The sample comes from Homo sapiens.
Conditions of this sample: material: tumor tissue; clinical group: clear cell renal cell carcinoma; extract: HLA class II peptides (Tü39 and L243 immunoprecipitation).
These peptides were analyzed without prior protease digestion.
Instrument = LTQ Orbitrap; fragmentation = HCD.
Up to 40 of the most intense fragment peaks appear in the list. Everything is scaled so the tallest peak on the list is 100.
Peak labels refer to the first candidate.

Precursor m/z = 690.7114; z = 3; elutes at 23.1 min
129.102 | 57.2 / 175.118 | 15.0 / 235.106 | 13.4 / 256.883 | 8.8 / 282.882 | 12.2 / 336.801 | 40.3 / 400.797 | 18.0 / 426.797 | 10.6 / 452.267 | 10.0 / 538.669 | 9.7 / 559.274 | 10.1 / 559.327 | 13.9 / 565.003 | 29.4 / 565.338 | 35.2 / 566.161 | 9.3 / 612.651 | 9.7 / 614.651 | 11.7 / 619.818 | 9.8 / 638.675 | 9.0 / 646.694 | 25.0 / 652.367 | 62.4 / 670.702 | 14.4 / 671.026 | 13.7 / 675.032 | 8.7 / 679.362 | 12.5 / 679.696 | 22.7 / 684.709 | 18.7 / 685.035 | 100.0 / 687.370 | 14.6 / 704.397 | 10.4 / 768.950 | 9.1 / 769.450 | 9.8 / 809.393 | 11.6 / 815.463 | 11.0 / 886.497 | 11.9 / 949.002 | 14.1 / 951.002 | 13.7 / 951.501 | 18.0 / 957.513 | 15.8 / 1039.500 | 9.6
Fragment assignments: y1 +R 175.118; y5 704.397; y7^2 +AK 452.267; y12^2 768.950; y13^3 +R 565.003; y15^3 +FD 652.367; b6 809.393; b8 +VM 1039.500; b10^2 +KA 619.818; y4-NH3 559.274; y5-NH3 687.370; y6-NH3 815.463; y7-NH3 886.497; a2 235.106; parent-H2O^3 684.709; parent-NH3^3 685.035; y13^3 M+1 565.338; y12^2 M+1 769.450
Potential peptides: {"DFDRFKVMKAKKMRNR": "90%"}
Monoisotopic mass: 2069.1139 Da | Matched intensity: 51% | Bond coverage: 9 of 15 | Protein: Large ribosomal subunit protein eL14 (RPL14, P50914) | Organism: Homo sapiens